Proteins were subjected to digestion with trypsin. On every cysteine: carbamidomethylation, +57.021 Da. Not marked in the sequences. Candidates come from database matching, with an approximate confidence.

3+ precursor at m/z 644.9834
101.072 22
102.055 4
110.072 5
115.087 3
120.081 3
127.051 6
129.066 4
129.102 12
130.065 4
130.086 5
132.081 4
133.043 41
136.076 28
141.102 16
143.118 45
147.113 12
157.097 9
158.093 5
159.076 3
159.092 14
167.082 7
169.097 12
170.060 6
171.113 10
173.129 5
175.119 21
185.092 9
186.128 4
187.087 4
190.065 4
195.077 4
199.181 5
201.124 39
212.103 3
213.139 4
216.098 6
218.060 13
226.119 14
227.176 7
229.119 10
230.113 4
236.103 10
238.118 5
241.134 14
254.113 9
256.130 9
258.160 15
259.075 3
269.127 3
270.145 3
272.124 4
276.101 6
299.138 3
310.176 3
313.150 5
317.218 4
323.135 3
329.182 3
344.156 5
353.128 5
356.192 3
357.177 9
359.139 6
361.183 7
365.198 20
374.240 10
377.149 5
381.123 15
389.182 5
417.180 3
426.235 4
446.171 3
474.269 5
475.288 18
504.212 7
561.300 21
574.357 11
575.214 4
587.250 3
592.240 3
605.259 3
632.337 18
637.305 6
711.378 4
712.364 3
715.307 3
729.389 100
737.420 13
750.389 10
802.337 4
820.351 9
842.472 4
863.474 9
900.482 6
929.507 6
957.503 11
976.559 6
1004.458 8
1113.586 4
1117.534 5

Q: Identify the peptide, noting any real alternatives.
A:
1) DIQM(+15.99)TQSPSSLPASLGER: 99%

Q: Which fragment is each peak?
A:
175.119,y1 +R
361.183,y3 +GE
474.269,y4 +L
561.300,y5 +S
632.337,y6 +A
729.389,y7 +P
365.198,y7++
842.472,y8 +L
929.507,y9 +S
1113.586,y11 +PS
229.119,b2 +DI
357.177,b3 +Q
504.212,b4 +M(+15.99)
605.259,b5 +T
820.351,b7 +QS
158.093,y1-NH3
344.156,y3-NH3
711.378,y7-H2O
712.364,y7-NH3
356.192,y7-H2O++
587.250,b5-H2O
715.307,b6-H2O
802.337,b7-H2O
201.124,a2
329.182,a3
238.118,internal-PAS-H2O
254.113,internal-SPS-H2O
256.130,internal-PAS
272.124,internal-SPS
313.150,internal-QSP
359.139,internal-QM(+15.99)T-H2O
377.149,internal-QM(+15.99)T
389.182,internal-IQM(+15.99)
426.235,internal-PASLG
101.072,immonium Q
102.055,immonium E

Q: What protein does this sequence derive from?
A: Ig-like domain-containing protein (ENSRNOG00000066082, A0A8I5ZXY4), residues 10 to 27.

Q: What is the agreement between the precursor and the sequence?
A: A theoretical m/z of 644.9826 puts the error at +1.3 ppm.

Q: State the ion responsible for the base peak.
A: The identity of the m/z 729.389 peak is y7: the last 7 residues (PASLGER), charge 1+.

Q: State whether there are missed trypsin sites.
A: Missed sites: 0.